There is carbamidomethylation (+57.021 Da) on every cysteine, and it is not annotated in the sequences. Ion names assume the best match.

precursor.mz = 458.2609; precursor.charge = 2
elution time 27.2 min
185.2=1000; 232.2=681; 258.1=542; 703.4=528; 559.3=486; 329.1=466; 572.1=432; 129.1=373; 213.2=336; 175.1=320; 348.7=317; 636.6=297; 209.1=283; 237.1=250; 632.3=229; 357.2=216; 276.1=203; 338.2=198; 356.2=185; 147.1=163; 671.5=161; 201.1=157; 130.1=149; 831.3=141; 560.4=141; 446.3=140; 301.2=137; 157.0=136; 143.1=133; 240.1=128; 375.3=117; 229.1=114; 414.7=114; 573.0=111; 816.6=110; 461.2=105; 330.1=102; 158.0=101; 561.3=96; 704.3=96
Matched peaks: y1 (147.1) | y2 (276.1) | y7 (703.4) | y8 (816.6) | b2 (213.2) | y1-H2O (129.1) | a2 (185.2) | y7 13C (704.3)
Hits:
1. VILAGADEK (prob. 95%)
Mods: none
Theoretical neutral mass: 914.5073 Da
Mass error: -0.1 ppm
Matched intensity: 28%
Bond coverage: 4 of 8
Neutral mass: 914.507 Da

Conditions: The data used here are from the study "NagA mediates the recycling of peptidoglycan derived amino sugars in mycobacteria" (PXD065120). The biological material was derived from Mycolicibacterium smegmatis. Sample details: material: whole cells; medium: Middlebrook 7H9; time: mid-exponential phase (OD600 0.8); genotype: nagA deletion mutant. The proteins were cleaved with trypsin. Spectra were acquired on Orbitrap Fusion. Fragments were measured at unit resolution, so match them within 0.5 m/z.